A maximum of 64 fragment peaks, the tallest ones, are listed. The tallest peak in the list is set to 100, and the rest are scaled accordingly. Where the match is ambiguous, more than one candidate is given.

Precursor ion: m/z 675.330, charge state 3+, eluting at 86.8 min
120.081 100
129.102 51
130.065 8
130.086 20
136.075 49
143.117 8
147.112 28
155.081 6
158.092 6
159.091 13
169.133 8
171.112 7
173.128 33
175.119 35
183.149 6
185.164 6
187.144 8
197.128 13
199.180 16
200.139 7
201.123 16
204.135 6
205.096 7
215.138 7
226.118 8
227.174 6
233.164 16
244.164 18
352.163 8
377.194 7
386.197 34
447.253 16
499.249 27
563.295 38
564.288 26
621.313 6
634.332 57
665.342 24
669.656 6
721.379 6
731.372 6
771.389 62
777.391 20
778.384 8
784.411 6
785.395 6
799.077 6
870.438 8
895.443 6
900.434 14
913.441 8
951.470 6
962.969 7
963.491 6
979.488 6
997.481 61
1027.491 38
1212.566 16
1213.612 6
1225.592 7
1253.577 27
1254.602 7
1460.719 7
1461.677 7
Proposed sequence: (+42.01)-GFGFITFTNPEHASVAMR
ID confidence: 90%
Runners-up: -
Modifications: acetylation on the N-terminus
Molecular formula: C92H134N24O26S
Explained intensity: 60%
Bonds covered: 11 of 17
Protein: RNA-binding protein 3 (RBM3, P98179)
Residues the ladder does not order: F2-I5, T6-F7, S14-V15, A16-M17
Fragment ions: 120.081 imm. F, 771.389 y7+, 997.481 y9+, 634.332 y6+, 563.295 y5+, 1027.491 b9+, 175.119 y1+, 386.197 y7++, 499.249 y9++, 1253.577 b11+, 564.288 b5+, 1212.566 y11+, 900.434 y8+, 197.128 int IT-H2O, 143.117 int VA-CO, 778.384 y14-H2O++, 187.144 int IT-CO, 913.441 b8+, 352.163 int FGF, 171.112 int VA, 1225.592 a11+, 962.969 y17++, 377.194 y3+, 1460.719 y13+, 205.096 int FG, 215.138 int IT, 1461.677 b13+, 895.443 b8-H2O+, 979.488 y9-H2O+, 158.092 y1-NH3+, 669.656 prec-NH3+++

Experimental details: The sample under study is from Homo sapiens. Sample details: run type: fraction series; strain: HEK293; material: cells; dose: 1 mg peptide; fraction: 06. Proteins were subjected to digestion with trypsin. Fragmentation by HCD.